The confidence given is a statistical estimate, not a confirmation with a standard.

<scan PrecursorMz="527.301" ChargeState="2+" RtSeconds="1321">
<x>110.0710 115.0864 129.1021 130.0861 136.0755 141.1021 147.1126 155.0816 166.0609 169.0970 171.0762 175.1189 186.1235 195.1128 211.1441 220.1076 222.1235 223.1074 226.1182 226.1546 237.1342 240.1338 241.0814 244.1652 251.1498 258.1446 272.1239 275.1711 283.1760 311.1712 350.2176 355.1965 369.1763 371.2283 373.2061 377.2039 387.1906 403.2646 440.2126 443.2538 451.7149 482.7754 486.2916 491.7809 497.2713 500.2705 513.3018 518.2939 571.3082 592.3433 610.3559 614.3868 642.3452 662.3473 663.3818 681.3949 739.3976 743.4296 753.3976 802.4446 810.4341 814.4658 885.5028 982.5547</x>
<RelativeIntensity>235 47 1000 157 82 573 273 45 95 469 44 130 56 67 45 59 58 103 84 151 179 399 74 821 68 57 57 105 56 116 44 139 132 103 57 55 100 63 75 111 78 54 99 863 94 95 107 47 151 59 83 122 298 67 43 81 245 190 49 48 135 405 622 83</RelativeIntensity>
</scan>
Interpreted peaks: 129.1021 y1-H2O, 491.7809 y9^2, 244.1652 y2, 885.5028 y8, 141.1021 a2, 169.0970 b2, 814.4658 y7, 240.1338 b3, 147.1126 y1, 743.4296 y6, 130.0861 y1-NH3, 226.1546 y2-H2O, 355.1965 y3-H2O, 810.4341 b8, 369.1763 PAAE internal, 614.3868 y5, 311.1712 b4, 443.2538 y8^2, 371.2283 EKL internal, 486.2916 y4, 500.2705 EKLE internal, 497.2713 PAAEK internal, 610.3559 PAAEKL internal, 982.5547 y9, 681.3949 b7, 440.2126 b5, 222.1235 b3-H2O, 258.1446 EK internal, 373.2061 y3, 272.1239 AAE internal, 283.1760 a4, 482.7754 y9-H2O^2, 518.2939 precursor-H2O^2, 663.3818 b7-H2O
First choice: APAAEKLEPK (high)
Modifications: none
Elemental formula: C47H80N12O15
Monoisotopic mass: 1052.5866 Da
Backbone bonds with an ion: 9 of 9
Protein: Protein piccolo (PCLO, Q9Y6V0)
Measured neutral mass: 1052.587 Da

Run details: This sample is of Homo sapiens origin. Conditions of this sample: clinical group: histologically normal; time: adult; material: frontal cortex; extract: basic reversed-phase peptide fractionation; method: basic reversed-phase fractionation, LTQ Orbitrap Elite; fraction: 05. Enzyme used for proteolysis: trypsin. Fragment ions were generated by HCD.